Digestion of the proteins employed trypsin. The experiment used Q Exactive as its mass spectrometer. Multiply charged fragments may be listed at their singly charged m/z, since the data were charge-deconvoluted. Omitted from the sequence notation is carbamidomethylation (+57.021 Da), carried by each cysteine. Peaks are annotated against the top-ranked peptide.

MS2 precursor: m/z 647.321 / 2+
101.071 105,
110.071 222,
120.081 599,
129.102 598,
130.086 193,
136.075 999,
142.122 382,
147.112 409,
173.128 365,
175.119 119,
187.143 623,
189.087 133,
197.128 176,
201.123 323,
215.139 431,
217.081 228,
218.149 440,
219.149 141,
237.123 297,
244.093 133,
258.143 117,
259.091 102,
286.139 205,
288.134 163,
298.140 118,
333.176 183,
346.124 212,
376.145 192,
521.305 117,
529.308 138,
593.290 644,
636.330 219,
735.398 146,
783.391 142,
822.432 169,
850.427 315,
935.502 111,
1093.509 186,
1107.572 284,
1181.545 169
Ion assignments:
147.112 y1 +K
521.305 y4 +NFL
636.330 y5 +D
735.398 y6 +V
850.427 y7 +D
1093.509 y9 +DQ
201.123 b2 +IS
129.102 y1-H2O
130.086 y1-NH3
298.140 b3-H2O
173.128 a2
101.071 Imm-Q
120.081 Imm-F
Leading candidate: ISDQDVDNFLK
Probability correct: 0.99
PTMs: none | Formula: C56H88N14O21 | Intensity explained: 34% | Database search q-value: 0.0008 | Residues the ladder does not order: I1-S2, D3-Q4, N8-L10